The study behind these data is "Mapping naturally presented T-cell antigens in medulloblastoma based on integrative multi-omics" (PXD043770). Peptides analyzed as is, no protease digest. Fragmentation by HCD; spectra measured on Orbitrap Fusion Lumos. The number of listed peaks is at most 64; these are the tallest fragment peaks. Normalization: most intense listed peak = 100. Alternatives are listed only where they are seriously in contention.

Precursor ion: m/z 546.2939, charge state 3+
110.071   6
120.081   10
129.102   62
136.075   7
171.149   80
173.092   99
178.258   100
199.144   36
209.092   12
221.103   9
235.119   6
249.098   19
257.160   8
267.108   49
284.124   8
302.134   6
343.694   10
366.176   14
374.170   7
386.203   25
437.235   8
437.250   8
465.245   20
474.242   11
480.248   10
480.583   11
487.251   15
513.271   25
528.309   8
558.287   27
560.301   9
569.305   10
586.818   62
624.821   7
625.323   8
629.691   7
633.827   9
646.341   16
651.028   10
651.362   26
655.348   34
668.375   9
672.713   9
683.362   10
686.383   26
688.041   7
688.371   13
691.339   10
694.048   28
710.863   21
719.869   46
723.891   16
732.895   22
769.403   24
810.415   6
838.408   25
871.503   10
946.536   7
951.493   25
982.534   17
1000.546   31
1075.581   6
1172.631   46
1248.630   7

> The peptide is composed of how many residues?
Length: 15 residues.

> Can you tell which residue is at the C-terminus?
That is glycine (G).

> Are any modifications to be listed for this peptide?
None.

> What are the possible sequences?
VVEHPEFLKAGKEPG
Probability correct: 0.99

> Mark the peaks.
H immonium = 110.071 | F immonium = 120.081 | a2 = 171.149 | y2 = 173.092 | b2 = 199.144 | internal HP = 235.119 | internal EH-H2O = 249.098 | internal KAG = 257.160 | internal EH = 267.108 | y3-H2O = 284.124 | y3 = 302.134 | y7 2+ = 343.694 | internal VEH = 366.176 | internal PEF = 374.170 | internal AGKE = 386.203 | y12 3+ = 437.235 | a4 = 437.250 | b4 = 465.245 | y13 3+ = 480.248 | y13 3+ isotope = 480.583 | y5 = 487.251 | y14 3+ = 513.271 | y6 = 558.287 | y11 2+ = 586.818 | y12-H2O 2+ = 646.341 | y12 2+ = 655.348 | b12 2+ = 668.375 | y7 = 686.383 | b6 = 691.339 | y13-H2O 2+ = 710.863 | y13 2+ = 719.869 | b13-H2O 2+ = 723.891 | b13 2+ = 732.895 | y14 2+ = 769.403 | a7 = 810.415 | b7 = 838.408 | y9 = 946.536 | b8 = 951.493 | y10 = 1075.581 | y11 = 1172.631